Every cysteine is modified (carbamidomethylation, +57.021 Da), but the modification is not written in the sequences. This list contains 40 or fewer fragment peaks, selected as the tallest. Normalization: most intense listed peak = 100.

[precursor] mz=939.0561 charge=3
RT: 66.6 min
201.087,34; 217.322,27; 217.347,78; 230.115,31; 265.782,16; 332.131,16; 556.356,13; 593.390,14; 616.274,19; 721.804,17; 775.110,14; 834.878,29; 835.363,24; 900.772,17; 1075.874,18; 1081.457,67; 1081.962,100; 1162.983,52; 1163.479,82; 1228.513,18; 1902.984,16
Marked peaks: 616.274 is y4, 834.878 is y12^2+, 1081.457 is y17^2+, 1162.983 is y18^2+, 1228.513 is y19^2+, 230.115 is b3, 332.131 is int(AEM), 1081.962 is y17^2+ isotope, 1163.479 is y18^2+ isotope
Proposed sequence: SAAEMYGSSFDLDYDFQRDYYDR via the M+1 peak (very likely)
PTMs: none | Chemical formula: C124H168N30O44S | Calculated monoisotopic mass: 2813.1551 Da | Share of listed intensity explained: 59% | From protein: Isoform C1 of Heterogeneous nuclear ribonucleoproteins C1/C2 (HNRNPC, P07910-2) | Observed mass: 2814.146 Da (M+1 peak) | Residues the ladder does not order: S1-A3, G7-D11, L12-D19, Y20-R23

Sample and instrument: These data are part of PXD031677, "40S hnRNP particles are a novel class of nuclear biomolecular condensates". Sample organism: Homo sapiens. Peptides were produced with trypsin as the protease.